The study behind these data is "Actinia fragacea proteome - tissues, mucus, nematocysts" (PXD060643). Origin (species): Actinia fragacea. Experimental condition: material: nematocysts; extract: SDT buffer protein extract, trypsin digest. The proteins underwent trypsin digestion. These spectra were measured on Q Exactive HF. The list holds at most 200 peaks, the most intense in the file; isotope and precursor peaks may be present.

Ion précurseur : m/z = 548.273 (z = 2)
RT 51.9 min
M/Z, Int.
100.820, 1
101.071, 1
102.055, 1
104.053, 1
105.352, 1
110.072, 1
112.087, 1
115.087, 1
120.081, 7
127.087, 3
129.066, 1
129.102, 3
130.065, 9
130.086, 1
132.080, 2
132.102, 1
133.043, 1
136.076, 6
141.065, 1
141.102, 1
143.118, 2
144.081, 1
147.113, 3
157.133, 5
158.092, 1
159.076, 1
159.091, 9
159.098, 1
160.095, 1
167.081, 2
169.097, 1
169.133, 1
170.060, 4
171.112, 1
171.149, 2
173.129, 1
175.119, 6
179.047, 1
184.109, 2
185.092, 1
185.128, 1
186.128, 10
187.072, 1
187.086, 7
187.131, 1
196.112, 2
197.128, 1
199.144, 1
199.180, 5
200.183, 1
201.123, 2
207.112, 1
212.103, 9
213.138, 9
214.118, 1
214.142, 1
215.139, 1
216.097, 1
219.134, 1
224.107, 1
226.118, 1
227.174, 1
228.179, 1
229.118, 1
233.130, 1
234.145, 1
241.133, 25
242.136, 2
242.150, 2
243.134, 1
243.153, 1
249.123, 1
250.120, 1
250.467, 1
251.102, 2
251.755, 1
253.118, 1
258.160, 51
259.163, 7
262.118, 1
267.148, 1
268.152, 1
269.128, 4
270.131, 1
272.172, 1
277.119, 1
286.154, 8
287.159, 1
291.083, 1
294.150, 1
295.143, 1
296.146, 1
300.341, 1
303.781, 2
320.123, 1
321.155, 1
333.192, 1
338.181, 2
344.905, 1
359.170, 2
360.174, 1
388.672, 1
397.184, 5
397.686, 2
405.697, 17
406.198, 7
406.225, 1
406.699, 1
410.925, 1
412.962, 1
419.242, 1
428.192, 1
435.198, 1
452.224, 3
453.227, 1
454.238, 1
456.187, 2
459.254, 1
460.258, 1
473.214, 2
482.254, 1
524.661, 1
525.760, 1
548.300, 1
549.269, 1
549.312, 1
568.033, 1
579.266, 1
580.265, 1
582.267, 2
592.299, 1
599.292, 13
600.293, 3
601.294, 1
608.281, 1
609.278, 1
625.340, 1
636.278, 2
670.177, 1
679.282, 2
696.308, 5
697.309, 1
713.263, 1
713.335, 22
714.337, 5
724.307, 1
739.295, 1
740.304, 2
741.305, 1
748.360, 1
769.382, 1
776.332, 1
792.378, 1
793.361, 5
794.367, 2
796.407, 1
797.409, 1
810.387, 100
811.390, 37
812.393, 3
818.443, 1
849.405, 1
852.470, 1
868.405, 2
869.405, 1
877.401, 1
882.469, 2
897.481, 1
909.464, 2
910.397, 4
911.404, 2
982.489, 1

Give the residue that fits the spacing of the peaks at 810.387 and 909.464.
The peaks are 99.077 apart, matching valine (V) with residue mass 99.068.

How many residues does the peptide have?
Its length is 8 residues.

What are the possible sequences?
WVPNFNYR - secure

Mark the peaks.
| m/z | ion |
|---|---|
| 112.087 | imm. R-NH3 |
| 120.081 | imm. F |
| 136.076 | imm. Y |
| 158.092 | y1-NH3 |
| 159.091 | imm. W |
| 160.095 | imm. W iso1 |
| 169.133 | internal-VP-CO |
| 175.119 | y1 |
| 184.109 | internal-PN-CO |
| 197.128 | internal-VP |
| 212.103 | internal-PN |
| 258.160 | a2 |
| 259.163 | a2 iso1 |
| 262.118 | internal-NF |
| 286.154 | b2 |
| 287.159 | b2 iso1 |
| 321.155 | y2-NH3 |
| 338.181 | y2 |
| 359.170 | internal-PNF |
| 360.174 | internal-PNF iso1 |
| 397.184 | y6-NH3++ |
| 397.686 | y6-NH3++ iso1 |
| 405.697 | y6++ |
| 406.198 | y6++ iso1 |
| 406.699 | y6++ iso2 |
| 435.198 | y3-NH3 |
| 452.224 | y3 |
| 453.227 | y3 iso1 |
| 473.214 | internal-PNFN |
| 582.267 | y4-NH3 |
| 599.292 | y4 |
| 600.293 | y4 iso1 |
| 601.294 | y4 iso2 |
| 636.278 | internal-PNFNY |
| 696.308 | y5-NH3 |
| 697.309 | y5-NH3 iso1 |
| 713.335 | y5 |
| 714.337 | y5 iso1 |
| 793.361 | y6-NH3 |
| 794.367 | y6-NH3 iso1 |
| 810.387 | y6 |
| 811.390 | y6 iso1 |
| 812.393 | y6 iso2 |
| 909.464 | y7 |

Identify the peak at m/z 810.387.
The peak at m/z 810.387 is y6: the last 6 residues (PNFNYR), charge 1+.

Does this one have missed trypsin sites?
Count: 0.

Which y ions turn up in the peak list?
y1, y2, y3, y4, y5, y6 and y7.